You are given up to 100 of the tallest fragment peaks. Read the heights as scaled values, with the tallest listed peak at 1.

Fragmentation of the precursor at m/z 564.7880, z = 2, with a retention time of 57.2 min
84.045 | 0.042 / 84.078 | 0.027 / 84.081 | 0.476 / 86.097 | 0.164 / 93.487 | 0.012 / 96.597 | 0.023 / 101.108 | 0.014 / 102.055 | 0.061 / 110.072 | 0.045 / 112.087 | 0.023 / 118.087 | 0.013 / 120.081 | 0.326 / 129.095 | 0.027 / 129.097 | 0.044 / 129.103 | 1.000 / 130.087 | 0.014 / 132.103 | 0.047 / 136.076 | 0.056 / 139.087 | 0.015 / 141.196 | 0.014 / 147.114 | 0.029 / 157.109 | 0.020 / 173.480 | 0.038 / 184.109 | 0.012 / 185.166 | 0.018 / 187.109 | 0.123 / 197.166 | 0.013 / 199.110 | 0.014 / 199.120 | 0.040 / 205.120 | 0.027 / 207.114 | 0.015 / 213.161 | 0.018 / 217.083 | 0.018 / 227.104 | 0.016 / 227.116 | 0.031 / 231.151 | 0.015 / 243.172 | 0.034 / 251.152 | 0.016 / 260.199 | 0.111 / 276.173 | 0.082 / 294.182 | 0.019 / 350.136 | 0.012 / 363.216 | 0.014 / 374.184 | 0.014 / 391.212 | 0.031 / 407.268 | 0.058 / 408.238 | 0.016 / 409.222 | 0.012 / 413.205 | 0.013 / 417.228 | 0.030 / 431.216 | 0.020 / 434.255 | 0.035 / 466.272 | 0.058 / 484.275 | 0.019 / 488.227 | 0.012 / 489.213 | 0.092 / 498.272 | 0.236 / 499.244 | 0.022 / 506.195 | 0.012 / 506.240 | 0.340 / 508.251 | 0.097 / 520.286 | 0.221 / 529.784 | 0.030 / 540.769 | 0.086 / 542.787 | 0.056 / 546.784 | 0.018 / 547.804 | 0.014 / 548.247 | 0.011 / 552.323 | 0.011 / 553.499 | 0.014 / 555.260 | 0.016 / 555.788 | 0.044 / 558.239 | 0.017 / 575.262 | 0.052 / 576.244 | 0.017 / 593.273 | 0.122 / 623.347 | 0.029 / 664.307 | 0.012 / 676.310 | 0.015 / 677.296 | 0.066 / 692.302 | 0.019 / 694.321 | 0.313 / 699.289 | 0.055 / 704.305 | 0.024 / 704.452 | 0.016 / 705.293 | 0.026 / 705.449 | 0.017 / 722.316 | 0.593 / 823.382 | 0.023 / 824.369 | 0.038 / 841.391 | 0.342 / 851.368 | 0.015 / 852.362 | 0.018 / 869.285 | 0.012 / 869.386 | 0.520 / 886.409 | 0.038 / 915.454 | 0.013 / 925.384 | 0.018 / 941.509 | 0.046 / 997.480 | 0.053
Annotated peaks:
ion	m/z
y1 +L	132.103
y2 +K	260.199
y3 +F	407.268
y5 +SE	623.347
b3 +RSF	391.212
b4 +D	506.240
b5 +S	593.273
b6 +E	722.316
b7 +F	869.386
b8 +K	997.480
b8++	499.244
y2-NH3	243.172
b2-NH3	227.116
b3-NH3	374.184
b4-H2O	488.227
b4-NH3	489.213
b5-H2O	575.262
b5-NH3	576.244
b6-H2O	704.305
b6-NH3	705.293
b7-H2O	851.368
b7-NH3	852.362
a3	363.216
a6	694.321
a7	841.391
precursor-H2O++	555.788
SFD internal	350.136
imm. E-H2O	84.045
imm. K-NH3	84.081
imm. L/I	86.097
imm. K	101.108
imm. E	102.055
imm. R-NH3	112.087
imm. F	120.081
Best hit: RSFDSEFKL (99%)
Mods: none | Formula: C51H77N13O16 | Bond coverage: 6 of 8 | Taxon: Homo sapiens | Order taken from the database: R1-F3

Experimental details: The sample originates from Homo sapiens. Conditions of this sample: run type: fraction series; strain: SK-N-MC expressing HLA-A*02:01; material: cells; health: Ewing sarcoma; treatment: interferon gamma; dose: 100 IU/mL; time: 24 h; extract: HLA class I peptides (bb7.2 immunoprecipitation); fraction: 3. No digest: the peptides were measured without adding a protease. Acquired on Orbitrap Fusion with HCD.